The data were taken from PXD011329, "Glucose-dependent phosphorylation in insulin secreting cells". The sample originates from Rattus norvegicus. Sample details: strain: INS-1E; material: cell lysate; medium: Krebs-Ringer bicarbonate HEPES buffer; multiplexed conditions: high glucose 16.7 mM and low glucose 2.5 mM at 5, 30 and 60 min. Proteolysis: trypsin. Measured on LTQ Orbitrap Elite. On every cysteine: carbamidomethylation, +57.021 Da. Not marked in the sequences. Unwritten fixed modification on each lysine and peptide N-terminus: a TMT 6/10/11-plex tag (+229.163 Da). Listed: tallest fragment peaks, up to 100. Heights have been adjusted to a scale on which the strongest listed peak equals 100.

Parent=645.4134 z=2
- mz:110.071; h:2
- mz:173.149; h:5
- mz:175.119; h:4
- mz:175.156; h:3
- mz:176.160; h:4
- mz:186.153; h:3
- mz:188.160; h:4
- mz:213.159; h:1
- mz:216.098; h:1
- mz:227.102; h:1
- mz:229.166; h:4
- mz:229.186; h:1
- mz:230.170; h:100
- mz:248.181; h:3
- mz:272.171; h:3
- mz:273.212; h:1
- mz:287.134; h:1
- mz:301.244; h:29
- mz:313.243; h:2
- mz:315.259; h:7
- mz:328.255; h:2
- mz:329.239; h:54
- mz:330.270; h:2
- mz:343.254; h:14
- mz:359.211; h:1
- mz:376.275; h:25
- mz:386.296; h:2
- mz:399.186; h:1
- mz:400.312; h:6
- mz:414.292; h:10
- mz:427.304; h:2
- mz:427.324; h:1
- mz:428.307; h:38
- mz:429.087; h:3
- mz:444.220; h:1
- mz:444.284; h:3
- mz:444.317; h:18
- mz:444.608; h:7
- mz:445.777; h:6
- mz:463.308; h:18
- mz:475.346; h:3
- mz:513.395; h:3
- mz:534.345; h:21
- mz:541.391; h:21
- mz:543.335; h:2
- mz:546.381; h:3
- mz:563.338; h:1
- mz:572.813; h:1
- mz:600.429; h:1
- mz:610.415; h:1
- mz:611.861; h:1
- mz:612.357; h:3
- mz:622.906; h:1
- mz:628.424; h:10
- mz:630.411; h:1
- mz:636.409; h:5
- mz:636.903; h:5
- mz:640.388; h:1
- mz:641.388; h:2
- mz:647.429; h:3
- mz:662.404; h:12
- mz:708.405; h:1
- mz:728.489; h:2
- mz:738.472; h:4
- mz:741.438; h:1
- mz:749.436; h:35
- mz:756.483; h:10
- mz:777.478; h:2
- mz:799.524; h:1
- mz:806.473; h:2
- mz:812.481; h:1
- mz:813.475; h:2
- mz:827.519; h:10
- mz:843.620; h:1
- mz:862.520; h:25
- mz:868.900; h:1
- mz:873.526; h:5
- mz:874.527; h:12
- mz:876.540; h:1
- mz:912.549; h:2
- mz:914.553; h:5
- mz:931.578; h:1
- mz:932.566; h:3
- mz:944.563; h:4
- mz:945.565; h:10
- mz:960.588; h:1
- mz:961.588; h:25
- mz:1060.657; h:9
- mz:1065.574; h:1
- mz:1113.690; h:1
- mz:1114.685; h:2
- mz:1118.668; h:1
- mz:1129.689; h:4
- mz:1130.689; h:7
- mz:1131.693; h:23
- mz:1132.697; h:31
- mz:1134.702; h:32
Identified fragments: 213.16 = int VL, 216.10 = int SQ, 230.17 = cleaved tag, 287.13 = int SQA, 301.24 = a1, 329.24 = b1, 376.28 = y1, 400.31 = a2, 428.31 = b2, 463.31 = y2, 513.40 = a3, 534.35 = y3, 541.39 = b3, 600.43 = a4, 610.42 = b4-H2O, 628.42 = b4, 636.41 = p-H2O 2+, 636.90 = p-NH3 2+, 662.40 = y4, 728.49 = a5, 738.47 = b5-H2O, 749.44 = y5, 756.48 = b5, 799.52 = a6, 827.52 = b6, 862.52 = y6, 914.55 = b7, 944.56 = y7-NH3, 961.59 = y7
Sequences that fit:
#1 VVLSQASK, very high, 99%
Mods: only the fixed ones; Formula: C52[13C]8H106N12[15N]2O16; Calculated mass: 1288.8120 Da; Mass error: +0.2 ppm; Cleavages seen: 7 of 7; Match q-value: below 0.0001; Organism: Rattus norvegicus